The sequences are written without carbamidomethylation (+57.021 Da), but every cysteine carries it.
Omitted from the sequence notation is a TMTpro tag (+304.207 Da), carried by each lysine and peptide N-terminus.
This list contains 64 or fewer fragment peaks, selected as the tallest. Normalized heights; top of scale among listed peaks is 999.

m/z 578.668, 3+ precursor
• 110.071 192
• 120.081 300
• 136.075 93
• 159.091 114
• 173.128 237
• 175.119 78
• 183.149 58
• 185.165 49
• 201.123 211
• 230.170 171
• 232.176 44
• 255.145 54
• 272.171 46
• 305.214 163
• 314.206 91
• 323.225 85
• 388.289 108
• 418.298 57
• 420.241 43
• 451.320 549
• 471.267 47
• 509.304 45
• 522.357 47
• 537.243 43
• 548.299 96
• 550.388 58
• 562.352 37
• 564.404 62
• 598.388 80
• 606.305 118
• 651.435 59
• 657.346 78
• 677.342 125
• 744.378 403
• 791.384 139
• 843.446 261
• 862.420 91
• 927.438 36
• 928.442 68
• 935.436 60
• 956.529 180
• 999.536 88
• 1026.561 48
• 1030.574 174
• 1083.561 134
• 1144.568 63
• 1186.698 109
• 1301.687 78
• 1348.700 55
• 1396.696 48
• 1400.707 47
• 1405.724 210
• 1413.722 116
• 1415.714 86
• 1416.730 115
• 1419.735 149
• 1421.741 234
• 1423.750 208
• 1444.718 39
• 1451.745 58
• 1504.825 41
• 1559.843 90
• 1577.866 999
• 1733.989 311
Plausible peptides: no confident match
Observed mass: 1732.982 Da

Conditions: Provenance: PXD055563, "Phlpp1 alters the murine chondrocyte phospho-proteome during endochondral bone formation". Organism: Mus musculus. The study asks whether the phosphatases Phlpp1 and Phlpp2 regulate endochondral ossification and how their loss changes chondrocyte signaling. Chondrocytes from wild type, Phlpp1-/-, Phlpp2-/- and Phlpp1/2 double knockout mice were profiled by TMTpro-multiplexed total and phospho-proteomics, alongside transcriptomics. The sample: material: chondrocytes; extract: total protein (unenriched); fraction: 03. Peptides were generated by digestion with trypsin. MS instrument: Orbitrap Fusion Lumos.